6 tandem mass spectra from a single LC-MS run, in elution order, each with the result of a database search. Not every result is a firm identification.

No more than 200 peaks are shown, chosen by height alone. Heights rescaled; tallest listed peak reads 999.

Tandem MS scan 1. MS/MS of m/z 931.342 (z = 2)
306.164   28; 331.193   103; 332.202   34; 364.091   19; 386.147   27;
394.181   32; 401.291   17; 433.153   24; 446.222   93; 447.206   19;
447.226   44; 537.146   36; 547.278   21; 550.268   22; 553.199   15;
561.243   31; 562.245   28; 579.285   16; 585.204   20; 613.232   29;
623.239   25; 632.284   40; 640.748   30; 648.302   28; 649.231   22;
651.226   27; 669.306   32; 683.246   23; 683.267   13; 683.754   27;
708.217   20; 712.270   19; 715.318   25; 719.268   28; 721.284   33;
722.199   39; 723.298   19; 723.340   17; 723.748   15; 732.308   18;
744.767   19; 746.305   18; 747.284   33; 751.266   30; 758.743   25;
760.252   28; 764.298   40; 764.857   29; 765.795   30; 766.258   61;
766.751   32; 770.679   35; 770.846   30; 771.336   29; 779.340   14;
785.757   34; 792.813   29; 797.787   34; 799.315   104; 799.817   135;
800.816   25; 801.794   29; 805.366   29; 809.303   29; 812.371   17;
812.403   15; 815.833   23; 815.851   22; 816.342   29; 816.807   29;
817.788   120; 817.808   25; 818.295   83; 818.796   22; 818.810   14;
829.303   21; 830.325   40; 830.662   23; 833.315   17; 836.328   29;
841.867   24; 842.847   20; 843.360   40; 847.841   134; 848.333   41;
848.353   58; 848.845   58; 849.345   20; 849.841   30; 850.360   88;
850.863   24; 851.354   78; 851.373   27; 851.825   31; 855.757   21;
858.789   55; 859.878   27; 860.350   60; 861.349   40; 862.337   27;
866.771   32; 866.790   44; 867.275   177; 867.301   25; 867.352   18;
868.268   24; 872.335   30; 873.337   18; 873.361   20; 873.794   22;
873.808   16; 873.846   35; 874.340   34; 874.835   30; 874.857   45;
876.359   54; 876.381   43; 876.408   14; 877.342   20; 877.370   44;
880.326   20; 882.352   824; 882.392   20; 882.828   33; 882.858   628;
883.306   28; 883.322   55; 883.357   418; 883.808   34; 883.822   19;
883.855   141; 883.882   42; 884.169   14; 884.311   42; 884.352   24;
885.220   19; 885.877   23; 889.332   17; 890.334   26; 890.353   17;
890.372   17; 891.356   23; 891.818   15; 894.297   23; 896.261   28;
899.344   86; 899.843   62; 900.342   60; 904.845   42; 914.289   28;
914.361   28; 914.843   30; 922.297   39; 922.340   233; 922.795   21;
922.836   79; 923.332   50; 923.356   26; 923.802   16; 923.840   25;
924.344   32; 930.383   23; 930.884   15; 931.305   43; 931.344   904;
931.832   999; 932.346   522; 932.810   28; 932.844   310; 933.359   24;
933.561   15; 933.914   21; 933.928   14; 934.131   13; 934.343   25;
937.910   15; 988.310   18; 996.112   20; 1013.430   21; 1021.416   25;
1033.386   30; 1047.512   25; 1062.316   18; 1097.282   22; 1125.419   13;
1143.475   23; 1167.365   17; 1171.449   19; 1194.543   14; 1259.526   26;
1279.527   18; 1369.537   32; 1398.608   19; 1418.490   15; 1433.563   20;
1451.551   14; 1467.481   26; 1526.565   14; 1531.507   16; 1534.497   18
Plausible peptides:
  S(ph)PASC(cam)HEHPM(ox)ADDPSK | high, 99%
Modifications: phosphorylation on S1, carbamidomethylation on C5 and oxidation on M10 | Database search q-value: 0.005 | Protein's organism: Homo sapiens
Fragment ions:
931.34: parent 2+
882.35: parent-H3PO4 2+
882.86: parent-H3PO4 2+ 13C
883.36: parent-H3PO4 2+ 13C2
922.34: parent-H2O 2+
883.86: parent-H3PO4 2+ 13C3
799.82: y14 2+ 13C
847.84: y15 2+
799.32: y14 2+
331.19: y3
446.22: y4
899.34: parent-CH4SO 2+
922.84: parent-H2O 2+ 13C
899.84: parent-CH4SO 2+ 13C
766.26: b13 2+
900.34: parent-CH4SO 2+ 13C2
923.33: parent-H2O 2+ 13C2
447.23: y4 13C
876.38: y8
632.28: y6
561.24: y5
765.80: b14-H3PO4 2+
751.27: b7-H3PO4
809.30: b15-H3PO4 2+
651.23: b11 2+
1467.48: b13-CH4SO
923.84: parent-H2O 2+ 13C3
715.32: y7-CH4SO
1013.43: y9
1279.53: y11
812.37: y8-CH4SO
1531.51: b13
1526.57: y13

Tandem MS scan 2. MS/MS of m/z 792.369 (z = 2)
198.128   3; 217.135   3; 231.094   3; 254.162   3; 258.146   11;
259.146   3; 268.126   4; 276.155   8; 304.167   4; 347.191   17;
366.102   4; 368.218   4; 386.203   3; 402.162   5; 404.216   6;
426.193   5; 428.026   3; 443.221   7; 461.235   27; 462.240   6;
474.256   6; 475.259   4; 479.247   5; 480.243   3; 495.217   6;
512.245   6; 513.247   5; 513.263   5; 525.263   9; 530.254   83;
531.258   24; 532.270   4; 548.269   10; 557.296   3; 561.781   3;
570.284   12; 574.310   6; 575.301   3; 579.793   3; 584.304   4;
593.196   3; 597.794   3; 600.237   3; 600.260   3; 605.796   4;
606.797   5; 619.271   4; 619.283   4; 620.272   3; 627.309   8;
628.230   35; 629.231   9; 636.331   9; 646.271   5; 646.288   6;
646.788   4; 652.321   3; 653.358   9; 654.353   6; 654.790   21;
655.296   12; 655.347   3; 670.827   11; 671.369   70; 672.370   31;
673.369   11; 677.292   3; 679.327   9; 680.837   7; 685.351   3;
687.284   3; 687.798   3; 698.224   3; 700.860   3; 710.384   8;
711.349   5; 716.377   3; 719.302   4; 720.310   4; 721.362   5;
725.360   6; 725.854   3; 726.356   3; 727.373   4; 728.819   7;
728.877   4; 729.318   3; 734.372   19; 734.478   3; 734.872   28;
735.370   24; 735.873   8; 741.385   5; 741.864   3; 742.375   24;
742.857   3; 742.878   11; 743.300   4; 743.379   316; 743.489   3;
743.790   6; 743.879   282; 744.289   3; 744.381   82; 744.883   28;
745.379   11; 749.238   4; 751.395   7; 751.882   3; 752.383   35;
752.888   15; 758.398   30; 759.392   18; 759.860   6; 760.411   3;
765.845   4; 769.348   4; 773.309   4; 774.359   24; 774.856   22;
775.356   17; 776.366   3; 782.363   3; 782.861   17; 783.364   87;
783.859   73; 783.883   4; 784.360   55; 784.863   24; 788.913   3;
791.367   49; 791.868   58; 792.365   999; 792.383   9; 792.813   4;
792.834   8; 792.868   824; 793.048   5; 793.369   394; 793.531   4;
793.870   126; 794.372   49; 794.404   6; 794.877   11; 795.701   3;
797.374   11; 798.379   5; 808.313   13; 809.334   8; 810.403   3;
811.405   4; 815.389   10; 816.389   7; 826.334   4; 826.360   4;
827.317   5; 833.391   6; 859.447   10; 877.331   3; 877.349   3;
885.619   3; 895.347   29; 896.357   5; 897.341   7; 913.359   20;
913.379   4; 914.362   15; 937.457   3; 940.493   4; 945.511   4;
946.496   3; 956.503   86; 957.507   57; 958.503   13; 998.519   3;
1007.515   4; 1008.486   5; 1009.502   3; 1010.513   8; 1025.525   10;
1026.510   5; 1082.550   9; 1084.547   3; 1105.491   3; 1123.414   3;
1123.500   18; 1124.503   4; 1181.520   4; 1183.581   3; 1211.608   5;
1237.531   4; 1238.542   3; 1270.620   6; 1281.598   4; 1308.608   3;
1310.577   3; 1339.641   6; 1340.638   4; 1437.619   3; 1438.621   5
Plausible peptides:
  KSSTGS(ph)PTSPLNAEK | medium, 80%
  KSS(ph)TGSPTSPLNAEK | very low, 10%
  KSST(ph)GSPTSPLNAEK | very low, 5%
Protein's organism: Homo sapiens
Fragment ions, taking the likeliest candidate:
792.37: parent 2+
743.38: parent-H3PO4 2+
743.88: parent-H3PO4 2+ 13C
783.36: parent-H2O 2+
956.50: y9
530.25: b6-H3PO4
744.38: parent-H3PO4 2+ 13C2
783.86: parent-H2O 2+ 13C
671.37: y6
957.51: y9 13C
784.36: parent-H2O 2+ 13C2
628.23: b6
672.37: y6 13C
758.40: y7
895.35: b9-H2O
744.88: parent-H3PO4 2+ 13C3
461.24: b5
784.86: parent-H2O 2+ 13C3
531.26: b6-H3PO4 13C
654.79: b13 2+
913.36: b9
1123.50: b11
347.19: y3
914.36: b9 13C
958.50: y9 13C2
808.31: b8-H2O
655.30: b13 2+ 13C
570.28: b12-H3PO4 2+
258.15: y2-H2O
673.37: y6 13C2
1025.53: b11-H3PO4
815.39: b9-H3PO4
859.45: y8
1082.55: y11-H3PO4
679.33: y14-H3PO4 2+
629.23: b6 13C
653.36: y6-H2O
525.26: int PLNAE
276.16: y2
627.31: b7-H3PO4
816.39: b9-H3PO4 13C
443.22: b5-H2O
462.24: b5 13C
646.29: b13-NH3 2+
404.22: b4
574.31: y5
654.35: y6-NH3
1270.62: y13-H3PO4
1339.64: b14-H3PO4
896.36: b9-H2O 13C
1438.62: y14-NH3
513.26: b11-H3PO4 2+
741.39: y7-NH3
646.79: b13-NH3 2+ 13C
1237.53: b12
1124.50: b11 13C
719.30: b14 2+
366.10: int S(ph)PT
1340.64: b14-H3PO4 13C
605.80: b13-H3PO4 2+
619.27: b12 2+
826.33: b8
557.30: y5-NH3
1105.49: b11-H2O
600.24: a6
1183.58: y12-H3PO4
386.20: b4-H2O
1238.54: b12 13C
1437.62: b14
259.15: y2-H2O 13C

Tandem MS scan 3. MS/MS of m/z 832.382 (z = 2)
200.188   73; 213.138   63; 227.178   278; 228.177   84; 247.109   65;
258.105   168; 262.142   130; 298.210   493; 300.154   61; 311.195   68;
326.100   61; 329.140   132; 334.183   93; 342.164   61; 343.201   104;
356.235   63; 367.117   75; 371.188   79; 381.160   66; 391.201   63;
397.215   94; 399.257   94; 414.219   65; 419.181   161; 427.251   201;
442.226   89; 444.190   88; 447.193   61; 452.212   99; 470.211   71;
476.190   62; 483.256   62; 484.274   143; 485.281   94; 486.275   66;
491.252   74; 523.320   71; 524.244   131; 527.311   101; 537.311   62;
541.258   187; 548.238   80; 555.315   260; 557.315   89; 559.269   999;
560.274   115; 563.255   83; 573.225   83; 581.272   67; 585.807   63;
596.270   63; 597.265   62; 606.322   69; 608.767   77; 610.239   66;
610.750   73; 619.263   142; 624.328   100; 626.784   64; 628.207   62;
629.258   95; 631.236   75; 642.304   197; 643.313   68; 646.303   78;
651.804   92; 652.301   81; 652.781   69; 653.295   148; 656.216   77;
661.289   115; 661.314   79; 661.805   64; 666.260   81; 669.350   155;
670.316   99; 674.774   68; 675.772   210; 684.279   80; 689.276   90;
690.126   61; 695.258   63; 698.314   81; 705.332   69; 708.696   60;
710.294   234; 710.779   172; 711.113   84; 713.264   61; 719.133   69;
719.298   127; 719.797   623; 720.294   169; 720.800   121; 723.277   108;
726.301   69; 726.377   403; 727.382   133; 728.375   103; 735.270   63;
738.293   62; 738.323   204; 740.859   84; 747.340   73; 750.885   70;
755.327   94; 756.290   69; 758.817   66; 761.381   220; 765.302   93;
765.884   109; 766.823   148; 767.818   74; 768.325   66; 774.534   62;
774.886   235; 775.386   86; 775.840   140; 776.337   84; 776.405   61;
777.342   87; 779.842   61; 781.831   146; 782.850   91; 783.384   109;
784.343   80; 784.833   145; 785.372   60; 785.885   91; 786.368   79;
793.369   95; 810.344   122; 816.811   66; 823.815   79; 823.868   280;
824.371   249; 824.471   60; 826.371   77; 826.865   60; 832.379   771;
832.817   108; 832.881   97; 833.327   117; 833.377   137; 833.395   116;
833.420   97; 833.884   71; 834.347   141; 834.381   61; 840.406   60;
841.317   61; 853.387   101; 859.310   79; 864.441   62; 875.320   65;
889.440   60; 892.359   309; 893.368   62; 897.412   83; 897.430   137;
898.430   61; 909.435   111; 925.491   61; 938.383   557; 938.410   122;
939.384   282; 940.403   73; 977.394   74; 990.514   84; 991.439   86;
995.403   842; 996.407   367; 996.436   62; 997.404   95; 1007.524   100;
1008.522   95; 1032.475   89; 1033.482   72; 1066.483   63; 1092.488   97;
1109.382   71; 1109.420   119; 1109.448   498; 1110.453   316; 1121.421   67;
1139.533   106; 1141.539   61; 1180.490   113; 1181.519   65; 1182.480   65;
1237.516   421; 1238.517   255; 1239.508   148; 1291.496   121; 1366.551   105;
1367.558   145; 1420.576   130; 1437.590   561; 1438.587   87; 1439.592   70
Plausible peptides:
  IIAEGANGPTT(ph)PEADK | fairly high, 85%
  IIAEGANGPT(ph)TPEADK | very low, 15%
Modifications: phosphorylation on T11
Fragment ions, taking the likeliest candidate:
559.27: y5
995.40: y9
832.38: parent 2+
1437.59: y14
938.38: y8
1109.45: y10
298.21: b3
1237.52: y12
726.38: b8
996.41: y9 13C
1110.45: y10 13C
939.38: y8 13C
823.87: parent-NH3 2+
227.18: b2
555.32: b6
1238.52: y12 13C
824.37: parent-NH3 2+ 13C
710.29: y14-H2O 2+
427.25: b4
642.30: y6-H3PO4
541.26: y5-H2O
710.78: y14-NH3 2+
669.35: b7
766.82: y15-H2O 2+
1367.56: y13 13C
484.27: b5
619.26: y12 2+
775.84: y15 2+
833.38: parent 2+ 13C2
897.43: y9-H3PO4
727.38: b8 13C
1420.58: y14-NH3
262.14: y2
719.30: y14 2+
560.27: y5 13C
1180.49: y11
783.38: parent-H3PO4 2+
1139.53: y12-H3PO4
1366.55: y13
1007.52: b11-H3PO4
670.32: y14-H3PO4 2+
832.88: parent 2+ 13C
997.40: y9 13C2
1008.52: b11-H3PO4 13C
399.26: a4
485.28: b5 13C
1438.59: y14 13C
776.34: y15 2+ 13C
977.39: y9-H2O
610.75: y12-NH3 2+
833.88: parent 2+ 13C3
1439.59: y14 13C2
643.31: y6-H3PO4 13C
674.77: y13-H2O 2+
537.31: b6-H2O
841.32: y7
898.43: y9-H3PO4 13C
840.41: y8-H3PO4

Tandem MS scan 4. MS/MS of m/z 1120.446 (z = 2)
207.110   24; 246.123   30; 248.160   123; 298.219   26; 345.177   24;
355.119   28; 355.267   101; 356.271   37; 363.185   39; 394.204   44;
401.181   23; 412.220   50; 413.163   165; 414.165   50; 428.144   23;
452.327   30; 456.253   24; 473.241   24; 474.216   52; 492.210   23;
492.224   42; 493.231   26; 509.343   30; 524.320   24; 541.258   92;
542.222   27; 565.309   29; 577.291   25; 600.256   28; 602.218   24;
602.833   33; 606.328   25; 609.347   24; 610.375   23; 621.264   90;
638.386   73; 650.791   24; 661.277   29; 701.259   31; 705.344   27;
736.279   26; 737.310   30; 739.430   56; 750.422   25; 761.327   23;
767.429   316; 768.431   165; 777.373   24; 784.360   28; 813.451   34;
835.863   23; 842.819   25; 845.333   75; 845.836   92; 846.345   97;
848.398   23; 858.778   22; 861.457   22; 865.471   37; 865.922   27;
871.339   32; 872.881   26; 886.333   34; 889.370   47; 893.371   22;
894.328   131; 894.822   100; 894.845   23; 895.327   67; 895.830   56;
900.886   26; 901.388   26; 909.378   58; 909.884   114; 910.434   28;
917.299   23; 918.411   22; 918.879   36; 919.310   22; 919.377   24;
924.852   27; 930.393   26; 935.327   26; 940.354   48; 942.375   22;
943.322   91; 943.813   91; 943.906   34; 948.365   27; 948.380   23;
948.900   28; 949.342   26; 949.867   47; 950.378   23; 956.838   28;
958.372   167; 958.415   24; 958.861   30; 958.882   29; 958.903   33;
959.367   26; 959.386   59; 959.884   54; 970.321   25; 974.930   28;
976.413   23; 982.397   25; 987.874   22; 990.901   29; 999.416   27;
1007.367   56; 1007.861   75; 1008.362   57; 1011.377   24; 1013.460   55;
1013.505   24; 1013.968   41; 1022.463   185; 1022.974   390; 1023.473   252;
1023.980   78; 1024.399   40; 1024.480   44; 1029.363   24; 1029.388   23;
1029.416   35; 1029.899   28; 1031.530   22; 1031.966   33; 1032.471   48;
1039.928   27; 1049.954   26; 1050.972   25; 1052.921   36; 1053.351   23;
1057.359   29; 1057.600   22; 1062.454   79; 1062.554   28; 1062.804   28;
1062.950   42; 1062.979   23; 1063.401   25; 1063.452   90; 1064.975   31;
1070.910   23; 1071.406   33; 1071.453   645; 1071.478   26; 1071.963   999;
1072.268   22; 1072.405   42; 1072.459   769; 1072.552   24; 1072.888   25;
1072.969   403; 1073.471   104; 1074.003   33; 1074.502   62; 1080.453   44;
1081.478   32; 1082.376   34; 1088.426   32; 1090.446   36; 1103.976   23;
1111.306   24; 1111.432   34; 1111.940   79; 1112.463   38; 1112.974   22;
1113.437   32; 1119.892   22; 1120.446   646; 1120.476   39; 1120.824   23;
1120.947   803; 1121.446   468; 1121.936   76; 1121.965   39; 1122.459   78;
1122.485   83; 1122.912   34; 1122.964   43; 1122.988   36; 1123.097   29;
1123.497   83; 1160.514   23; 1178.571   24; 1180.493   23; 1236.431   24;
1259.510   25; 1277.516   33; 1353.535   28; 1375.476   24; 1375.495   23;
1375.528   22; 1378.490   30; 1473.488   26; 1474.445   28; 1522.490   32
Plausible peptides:
  LLKPGEEPS(ph)EYT(ph)DEEDTK | medium, 70%
  LLKPGEEPS(ph)EY(ph)TDEEDTK | very low, 15%
  LLKPGEEPSEY(ph)T(ph)DEEDTK | very low, 10%
Protein's organism: Homo sapiens
Fragment ions, taking the likeliest candidate:
1071.96: parent-H3PO4 2+ 13C
1120.95: parent 2+ 13C
1072.46: parent-H3PO4 2+ 13C2
1120.45: parent 2+
1071.45: parent-H3PO4 2+
1121.45: parent 2+ 13C2
1072.97: parent-H3PO4 2+ 13C3
767.43: b7
958.37: y16-H3PO4 2+
413.16: int PGEE
768.43: b7 13C
894.33: y15-H3PO4 2+
248.16: y2
355.27: b3
894.82: y15-H3PO4 2+ 13C
943.32: y15 2+
621.26: y5
1111.94: parent-NH3 2+
1007.86: y16 2+ 13C
638.39: b6
895.33: y15-H3PO4 2+ 13C2
959.39: y16-H3PO4 2+ 13C2
1008.36: y16 2+ 13C2
1007.37: y16 2+
739.43: a7
895.83: y15-H3PO4 2+ 13C3
1013.46: b9-H2O
959.88: y16-H3PO4 2+ 13C3
474.22: y4-H2O
412.22: int KPGE
414.17: int PGEE 13C
492.22: y4
363.19: y3
356.27: b3 13C
1111.43: parent-H2O 2+
452.33: b4
509.34: b5
958.88: y16-H3PO4 2+ 13C
1062.55: b10-H3PO4
493.23: y4 13C
1473.49: y11
982.40: y8-H3PO4
345.18: y3-H2O
917.30: y7
1160.51: b10
761.33: b13-H3PO4 2+
1375.50: y11-H3PO4
987.87: b16-H2O 2+

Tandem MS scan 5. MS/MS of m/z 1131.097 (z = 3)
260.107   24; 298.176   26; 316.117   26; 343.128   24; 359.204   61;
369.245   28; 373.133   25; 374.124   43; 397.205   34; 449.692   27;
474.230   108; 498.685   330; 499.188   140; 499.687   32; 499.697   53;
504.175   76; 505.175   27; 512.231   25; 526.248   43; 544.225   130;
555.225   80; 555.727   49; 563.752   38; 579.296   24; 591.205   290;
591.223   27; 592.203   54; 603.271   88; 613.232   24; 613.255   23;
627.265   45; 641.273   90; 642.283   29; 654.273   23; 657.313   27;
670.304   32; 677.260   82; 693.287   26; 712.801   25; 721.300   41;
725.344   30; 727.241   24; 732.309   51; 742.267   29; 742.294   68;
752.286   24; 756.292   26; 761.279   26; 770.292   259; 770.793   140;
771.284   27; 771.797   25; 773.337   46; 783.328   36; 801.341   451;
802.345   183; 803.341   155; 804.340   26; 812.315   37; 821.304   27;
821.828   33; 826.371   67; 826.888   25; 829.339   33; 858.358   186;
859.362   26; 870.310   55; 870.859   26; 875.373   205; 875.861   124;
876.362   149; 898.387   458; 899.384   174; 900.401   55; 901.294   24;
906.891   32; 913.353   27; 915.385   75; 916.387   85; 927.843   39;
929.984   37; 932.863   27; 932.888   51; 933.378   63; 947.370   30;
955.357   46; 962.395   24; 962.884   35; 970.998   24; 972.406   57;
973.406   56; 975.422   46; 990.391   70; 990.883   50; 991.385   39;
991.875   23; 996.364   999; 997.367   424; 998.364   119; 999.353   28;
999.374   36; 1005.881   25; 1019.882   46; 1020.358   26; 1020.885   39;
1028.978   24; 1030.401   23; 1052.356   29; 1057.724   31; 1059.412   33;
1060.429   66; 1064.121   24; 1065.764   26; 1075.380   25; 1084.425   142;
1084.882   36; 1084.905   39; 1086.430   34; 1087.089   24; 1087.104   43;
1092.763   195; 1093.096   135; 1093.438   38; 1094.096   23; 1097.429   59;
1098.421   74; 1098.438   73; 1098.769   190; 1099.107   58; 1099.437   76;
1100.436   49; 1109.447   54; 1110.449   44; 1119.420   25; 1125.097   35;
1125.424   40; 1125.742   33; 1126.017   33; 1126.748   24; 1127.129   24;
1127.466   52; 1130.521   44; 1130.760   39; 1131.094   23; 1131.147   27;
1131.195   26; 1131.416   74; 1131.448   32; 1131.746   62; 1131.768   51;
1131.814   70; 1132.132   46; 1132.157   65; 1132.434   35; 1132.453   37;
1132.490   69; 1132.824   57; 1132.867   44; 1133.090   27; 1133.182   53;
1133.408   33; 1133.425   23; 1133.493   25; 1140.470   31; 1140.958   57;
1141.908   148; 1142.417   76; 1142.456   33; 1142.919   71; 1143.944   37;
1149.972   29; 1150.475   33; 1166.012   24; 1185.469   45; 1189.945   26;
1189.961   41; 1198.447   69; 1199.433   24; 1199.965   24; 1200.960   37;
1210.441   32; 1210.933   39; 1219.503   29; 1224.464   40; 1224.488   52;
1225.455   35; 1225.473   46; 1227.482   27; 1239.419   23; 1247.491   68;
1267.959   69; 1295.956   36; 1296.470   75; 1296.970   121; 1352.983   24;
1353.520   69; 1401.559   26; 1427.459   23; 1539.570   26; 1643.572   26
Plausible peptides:
  MQEDSPLGGGSS(ph)GEDDPLGEEDLPS(ph)EEDSPR | low, 50%
  MQEDSPLGGGS(ph)SGEDDPLGEEDLPS(ph)EEDSPR | low, 50%
Protein's organism: Homo sapiens
Fragment ions, taking the likeliest candidate:
996.36: y8
898.39: y8-H3PO4
801.34: b7
997.37: y8 13C
498.69: y8 2+
591.21: b5
770.29: y13 2+
875.37: y15 2+
1098.77: parent-H3PO4 3+ 13C
858.36: b8
802.35: b7 13C
899.38: y8-H3PO4 13C
803.34: b7 13C2
770.79: y13 2+ 13C
499.19: y8 2+ 13C
998.36: y8 13C2
474.23: y4
641.27: int PLGEED
603.27: y5
916.39: b9 13C
677.26: y11 2+
555.23: y9 2+
504.18: b4
1099.44: parent-H3PO4 3+ 13C3
915.39: b9
1098.44: parent-H3PO4 3+
990.39: y17 2+
1353.52: y11
826.37: y15-H3PO4 2+
359.20: y3
1099.11: parent-H3PO4 3+ 13C2
972.41: b10
973.41: b10 13C
592.20: b5 13C
1109.45: y9
1224.49: y10
732.31: y6
932.89: y16 2+
555.73: y9 2+ 13C
1185.47: b13-H3PO4
1110.45: y9 13C
526.25: int PLGEE
721.30: y13-H3PO4 2+
1189.96: y22-H3PO4 2+
1125.42: parent-H2O 3+ 13C
1210.93: y21 2+ 13C
563.75: y10-H3PO4 2+
783.33: b7-H2O
999.37: y8 13C3
1295.96: y24 2+
1125.10: parent-H2O 3+
397.21: int PLGE
499.69: y8 2+ 13C2
1210.44: y21 2+
449.69: y8-H3PO4 2+
505.18: b4 13C
804.34: b7 13C3
298.18: int SPL
761.28: y13-H2O 2+
859.36: b8 13C
1539.57: y13
373.13: int QED
260.11: b2
1131.09: parent 3+

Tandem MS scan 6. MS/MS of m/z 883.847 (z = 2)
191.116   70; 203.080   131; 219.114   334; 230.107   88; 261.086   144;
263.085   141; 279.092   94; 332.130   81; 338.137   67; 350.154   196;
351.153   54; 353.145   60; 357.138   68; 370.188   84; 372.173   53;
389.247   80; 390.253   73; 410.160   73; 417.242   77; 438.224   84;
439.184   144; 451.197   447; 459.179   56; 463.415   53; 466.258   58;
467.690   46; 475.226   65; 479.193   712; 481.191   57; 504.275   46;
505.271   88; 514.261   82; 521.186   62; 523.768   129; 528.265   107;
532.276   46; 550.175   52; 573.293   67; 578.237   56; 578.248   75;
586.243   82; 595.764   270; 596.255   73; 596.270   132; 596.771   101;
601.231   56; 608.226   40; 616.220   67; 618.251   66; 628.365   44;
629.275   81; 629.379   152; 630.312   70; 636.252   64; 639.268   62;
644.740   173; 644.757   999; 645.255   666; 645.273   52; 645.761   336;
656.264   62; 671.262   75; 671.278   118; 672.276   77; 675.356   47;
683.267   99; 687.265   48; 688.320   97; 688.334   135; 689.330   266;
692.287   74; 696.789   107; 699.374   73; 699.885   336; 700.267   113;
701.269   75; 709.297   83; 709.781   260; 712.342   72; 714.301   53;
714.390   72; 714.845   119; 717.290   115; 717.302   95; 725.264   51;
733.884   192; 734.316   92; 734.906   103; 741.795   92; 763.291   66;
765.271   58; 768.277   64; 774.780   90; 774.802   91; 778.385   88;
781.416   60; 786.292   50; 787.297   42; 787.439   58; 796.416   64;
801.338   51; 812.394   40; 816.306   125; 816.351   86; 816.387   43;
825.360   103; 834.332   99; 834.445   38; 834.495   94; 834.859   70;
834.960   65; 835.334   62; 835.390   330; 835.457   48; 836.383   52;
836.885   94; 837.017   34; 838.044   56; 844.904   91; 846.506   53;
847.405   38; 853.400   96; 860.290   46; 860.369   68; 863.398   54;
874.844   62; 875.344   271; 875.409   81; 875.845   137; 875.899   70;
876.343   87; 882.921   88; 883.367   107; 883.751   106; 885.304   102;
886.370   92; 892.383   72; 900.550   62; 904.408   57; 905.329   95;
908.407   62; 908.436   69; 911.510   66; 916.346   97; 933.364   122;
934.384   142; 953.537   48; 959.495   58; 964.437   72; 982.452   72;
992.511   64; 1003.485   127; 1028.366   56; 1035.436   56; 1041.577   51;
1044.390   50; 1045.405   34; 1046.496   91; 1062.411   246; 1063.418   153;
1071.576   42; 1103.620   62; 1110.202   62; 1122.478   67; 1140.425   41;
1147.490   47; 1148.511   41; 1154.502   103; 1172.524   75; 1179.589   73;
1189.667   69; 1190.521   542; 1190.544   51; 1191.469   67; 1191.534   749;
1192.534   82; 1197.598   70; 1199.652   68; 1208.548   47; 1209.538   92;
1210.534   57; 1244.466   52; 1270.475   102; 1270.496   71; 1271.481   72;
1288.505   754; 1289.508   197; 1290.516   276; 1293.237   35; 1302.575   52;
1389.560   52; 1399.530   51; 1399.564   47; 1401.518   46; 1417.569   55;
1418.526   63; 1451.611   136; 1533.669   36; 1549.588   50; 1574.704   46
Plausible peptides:
  FAMEPEEFDS(ph)DTLR | fairly high, 95%
Modifications: phosphorylation on S10 | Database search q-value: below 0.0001 | Protein's organism: Homo sapiens
Fragment ions:
644.76: y10 2+
1288.51: y10
1191.53: y10-H3PO4 13C
479.19: b4
645.26: y10 2+ 13C
1190.52: y10-H3PO4
451.20: a4
645.76: y10 2+ 13C2
219.11: b2
835.39: y7-H3PO4
1290.52: y10 13C2
875.34: parent-NH3 2+
595.76: y10-H3PO4 2+
1062.41: y8
1289.51: y10 13C
350.15: b3
1063.42: y8 13C
875.85: parent-NH3 2+ 13C
596.27: y10-H3PO4 2+ 13C
816.31: b7-H2O
933.36: y7
671.28: y5
700.27: y11-H2O 2+
596.77: y10-H3PO4 2+ 13C2
834.33: b7
688.32: y6-H3PO4
916.35: y7-NH3
774.80: y12 2+
876.34: parent-NH3 2+ 13C2
1192.53: y10-H3PO4 13C2
389.25: y3
672.28: y5 13C
964.44: y8-H3PO4
1270.50: y10-H2O
191.12: a2
834.86: parent-H3PO4 2+
1191.47: y9
573.29: y5-H3PO4
636.25: y10-NH3 2+
768.28: y6-H2O
521.19: int EEFD
874.84: parent-H2O 2+
1417.57: y11
1399.53: y11-H2O
786.29: y6
1044.39: y8-H2O
504.28: y4
787.30: y6 13C

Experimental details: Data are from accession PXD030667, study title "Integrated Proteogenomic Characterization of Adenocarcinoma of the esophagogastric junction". Sampled organism(s): Homo sapiens. Protein cleavage by trypsin. Measured on autoflex.